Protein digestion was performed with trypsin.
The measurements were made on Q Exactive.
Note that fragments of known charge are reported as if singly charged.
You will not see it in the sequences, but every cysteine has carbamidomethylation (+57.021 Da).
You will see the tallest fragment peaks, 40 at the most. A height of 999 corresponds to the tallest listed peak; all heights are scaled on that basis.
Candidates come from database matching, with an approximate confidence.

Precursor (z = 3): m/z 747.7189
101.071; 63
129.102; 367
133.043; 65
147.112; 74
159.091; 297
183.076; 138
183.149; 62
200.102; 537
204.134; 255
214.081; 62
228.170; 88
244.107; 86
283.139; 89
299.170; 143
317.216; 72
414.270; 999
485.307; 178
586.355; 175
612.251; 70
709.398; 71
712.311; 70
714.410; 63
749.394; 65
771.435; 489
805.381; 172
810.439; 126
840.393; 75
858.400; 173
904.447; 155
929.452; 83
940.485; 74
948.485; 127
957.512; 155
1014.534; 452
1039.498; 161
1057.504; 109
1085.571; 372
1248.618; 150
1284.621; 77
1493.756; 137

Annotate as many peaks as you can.
147.112 (y1), 204.134 (y2), 317.216 (y3), 414.270 (y4), 485.307 (y5), 586.355 (y6), 714.410 (y7), 771.435 (y8), 957.512 (y9), 1014.534 (y10), 1085.571 (y11), 200.102 (b2), 299.170 (b3), 709.398 (b7), 810.439 (b8), 1057.504 (b10), 1284.621 (b13), 129.102 (y1-H2O), 940.485 (y9-NH3), 183.076 (b2-NH3), 1039.498 (b10-H2O), 228.170 (int VK), 244.107 (int GW), 283.139 (int PGQ), 101.071 (immonium Q), 133.043 (immonium C(cam)), 159.091 (immonium W)

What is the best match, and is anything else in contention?
AQVKPGQTCSVAGWGQTAPLGK
How sure: near certain, 99%

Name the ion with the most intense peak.
The peak at m/z 414.270 belongs to y4, i.e. the last 4 residues (PLGK), charge 1+.

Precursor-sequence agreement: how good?
The calculated m/z comes out at 747.7197, for an error of -1.0 ppm.

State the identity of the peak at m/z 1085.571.
That's y11 at m/z 1085.571, in other words the last 11 residues (AGWGQTAPLGK), charge 1+.

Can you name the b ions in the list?
b2, b3, b7, b8, b10 and b13.